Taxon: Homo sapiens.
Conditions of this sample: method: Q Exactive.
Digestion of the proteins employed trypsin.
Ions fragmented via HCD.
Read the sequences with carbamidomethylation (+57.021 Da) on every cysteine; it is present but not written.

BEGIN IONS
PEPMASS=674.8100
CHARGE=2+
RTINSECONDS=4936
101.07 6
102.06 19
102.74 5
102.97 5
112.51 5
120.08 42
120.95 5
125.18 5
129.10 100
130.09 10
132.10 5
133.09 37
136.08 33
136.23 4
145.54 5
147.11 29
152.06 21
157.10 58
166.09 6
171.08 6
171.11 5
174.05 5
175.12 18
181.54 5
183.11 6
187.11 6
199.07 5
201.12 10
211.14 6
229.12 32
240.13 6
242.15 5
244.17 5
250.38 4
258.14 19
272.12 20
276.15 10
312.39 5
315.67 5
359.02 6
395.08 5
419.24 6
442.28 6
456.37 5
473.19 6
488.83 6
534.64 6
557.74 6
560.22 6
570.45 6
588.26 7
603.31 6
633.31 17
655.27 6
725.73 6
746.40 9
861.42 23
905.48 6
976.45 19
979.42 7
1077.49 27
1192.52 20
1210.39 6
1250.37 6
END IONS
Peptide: (+43.01)-LDTDDLDEIEK (almost certain)
Explained intensity: 53%
Fragment ions:
  129.10 a(1)
  157.10 b(1)
  229.12 internal DL
  147.11 y(1)
  1077.49 y(9)
  861.42 y(7)
  272.12 b(2)
  1192.52 y(10)
  258.14 y(2)-H2O
  102.06 imm(E)
  976.45 y(8)
  633.31 y(5)
  130.09 y(1)-NH3
  276.15 y(2)
  201.12 internal DL-CO
  746.40 y(6)
  473.19 internal DLDE